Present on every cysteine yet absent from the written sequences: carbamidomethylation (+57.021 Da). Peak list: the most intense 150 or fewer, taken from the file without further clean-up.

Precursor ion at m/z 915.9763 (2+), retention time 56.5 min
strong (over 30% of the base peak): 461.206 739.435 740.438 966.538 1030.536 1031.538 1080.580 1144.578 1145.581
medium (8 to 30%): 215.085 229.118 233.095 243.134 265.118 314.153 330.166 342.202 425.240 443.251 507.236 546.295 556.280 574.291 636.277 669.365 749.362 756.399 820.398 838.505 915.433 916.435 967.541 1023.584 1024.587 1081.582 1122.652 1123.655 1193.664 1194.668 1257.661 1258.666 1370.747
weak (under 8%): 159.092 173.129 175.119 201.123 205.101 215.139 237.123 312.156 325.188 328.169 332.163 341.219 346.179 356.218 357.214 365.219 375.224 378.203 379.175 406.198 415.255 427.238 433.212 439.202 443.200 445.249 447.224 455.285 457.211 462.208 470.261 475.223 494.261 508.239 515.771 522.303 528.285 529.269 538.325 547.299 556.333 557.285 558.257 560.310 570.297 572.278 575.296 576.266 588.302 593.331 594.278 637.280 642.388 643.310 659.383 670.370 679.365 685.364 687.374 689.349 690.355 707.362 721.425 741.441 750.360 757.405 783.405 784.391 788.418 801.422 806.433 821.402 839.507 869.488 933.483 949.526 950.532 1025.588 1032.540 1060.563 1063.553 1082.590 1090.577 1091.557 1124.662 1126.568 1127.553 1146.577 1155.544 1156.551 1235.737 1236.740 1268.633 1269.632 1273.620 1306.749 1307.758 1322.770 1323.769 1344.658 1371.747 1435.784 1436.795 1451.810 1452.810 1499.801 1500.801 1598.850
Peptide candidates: {"MTVELINPIAIEQGM[Oxidation]R": "confident"}
Theoretical neutral mass: 1829.9379 Da
Matched intensity: 69%
Protein match: Elongation factor Tu (tuf, P74227)
Neutral mass: 1829.938 Da
Residues whose order the peaks leave open: M1-T2, G14-M15
Identified fragments: 173.129 internal TV-CO, 175.119 y1, 201.123 internal TV, 205.101 a2, 215.085 b2-H2O, 215.139 internal EL-CO, 229.118 internal VE, 233.095 b2, 243.134 internal EL, 312.156 internal TVE-H2O, 314.153 b3-H2O, 325.188 internal INP, 330.166 internal TVE, 332.163 b3, 341.219 internal LIN, 342.202 internal VEL, 356.218 internal ELI, 379.175 y3, 433.212 a4, 443.200 b4-H2O, 443.251 internal TVEL, 455.285 internal VELI, 461.206 b4, 462.208 b4 M+1, 470.261 internal ELIN, 507.236 y4, 508.239 y4 M+1, 515.771 y9^2, 546.295 a5, 547.299 a5 M+1, 556.280 b5-H2O, 557.285 b5-H2O M+1, 572.278 y5-CH4SO, 574.291 b5, 575.296 b5 M+1, 636.277 y5, 637.280 y5 M+1, 659.383 a6, 669.365 b6-H2O, 670.370 b6-H2O M+1, 685.364 y6-CH4SO, 687.374 b6, 749.362 y6, 750.360 y6 M+1, 756.399 y7-CH4SO, 757.405 y7-CH4SO M+1, 783.405 b7-H2O, 784.391 b7-NH3, 801.422 b7, 820.398 y7, 821.402 y7 M+1, 869.488 y8-CH4SO, 933.483 y8, 966.538 y9-CH4SO, 967.541 y9-CH4SO M+1, 1030.536 y9, 1031.538 y9 M+1, 1032.540 y9 M+2, 1080.580 y10-CH4SO, 1081.582 y10-CH4SO M+1, 1082.590 y10-CH4SO M+2, 1126.568 y10-H2O, 1127.553 y10-NH3, 1144.578 y10, 1145.581 y10 M+1, 1146.577 y10 M+2, 1193.664 y11-CH4SO, 1194.668 y11-CH4SO M+1, 1257.661 y11, 1258.666 y11 M+1, 1306.749 y12-CH4SO, 1307.758 y12-CH4SO M+1, 1370.747 y12, 1371.747 y12 M+1, 1435.784 y13-CH4SO, 1436.795 y13-CH4SO M+1, 1499.801 y13, 1500.801 y13 M+1, 1598.850 y14
Looks chimeric with: TYLESLVGQVPPGIEVK (2+, m/z 915.01): 265.118 b2, 375.224 y3, 378.203 b3, 594.278 b5, 707.362 b6, 739.435 y7, 806.433 b7, 838.505 y8, 1023.584 y10, 1090.577 b10, 1122.652 y11, 1235.737 y12, 1322.770 y13, 1451.810 y14

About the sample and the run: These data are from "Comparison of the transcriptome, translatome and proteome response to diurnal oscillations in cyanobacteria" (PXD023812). The sample material stems from Synechocystis sp. PCC 6803 substr. GT-I. Recorded for this sample: strain: PCC 6803 substrain GT-I; material: cells; medium: BG-11; setting: turbidostat photobioreactor, artificial day-night light regime, 7% CO2. Proteins were digested with trypsin. Fragmentation was carried out by HCD, with Q Exactive HF as the instrument.